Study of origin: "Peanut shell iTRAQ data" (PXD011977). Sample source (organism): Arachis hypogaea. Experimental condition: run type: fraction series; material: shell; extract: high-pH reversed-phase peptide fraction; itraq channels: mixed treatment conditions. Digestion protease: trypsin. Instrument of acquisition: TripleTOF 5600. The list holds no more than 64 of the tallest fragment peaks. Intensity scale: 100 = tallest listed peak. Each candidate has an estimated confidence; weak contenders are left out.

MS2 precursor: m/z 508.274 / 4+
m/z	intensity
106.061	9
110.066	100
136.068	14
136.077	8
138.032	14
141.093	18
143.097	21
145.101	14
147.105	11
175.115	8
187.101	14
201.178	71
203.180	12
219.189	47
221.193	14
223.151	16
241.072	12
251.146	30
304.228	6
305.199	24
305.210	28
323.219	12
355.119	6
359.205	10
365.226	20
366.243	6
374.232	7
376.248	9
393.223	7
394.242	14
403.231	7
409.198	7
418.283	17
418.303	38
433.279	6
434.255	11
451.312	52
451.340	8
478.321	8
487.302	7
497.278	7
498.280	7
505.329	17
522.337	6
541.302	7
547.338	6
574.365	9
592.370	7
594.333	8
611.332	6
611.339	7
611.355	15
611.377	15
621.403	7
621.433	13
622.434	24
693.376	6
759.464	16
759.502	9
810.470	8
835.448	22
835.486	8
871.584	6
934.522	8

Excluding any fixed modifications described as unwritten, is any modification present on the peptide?
Yes, an iTRAQ 8-plex tag on the N-terminus, carbamidomethylation on C11 and an iTRAQ 8-plex tag on K12.

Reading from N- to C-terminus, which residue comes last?
K, lysine.

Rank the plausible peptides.
* [+304.2054]-ISSQDVEENIC[+57.0215]K[+304.2054], 99%

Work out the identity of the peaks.
y_1 at 451.312 | y_2 at 611.355 | b_1 at 418.303 | b_2 at 505.329 | b_3 at 592.370 | b_5 at 835.448 | b_6 at 934.522 | y_2-NH3 at 594.333 | b_3-H2O at 574.365

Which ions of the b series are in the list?
b1, b2, b3, b5 and b6.

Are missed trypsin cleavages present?
There are none.

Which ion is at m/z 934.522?
Ion b_6 is the peak at m/z 934.522: the first 6 residues (ISSQDV), charge 1+.

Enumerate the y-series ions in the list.
y1 and y2.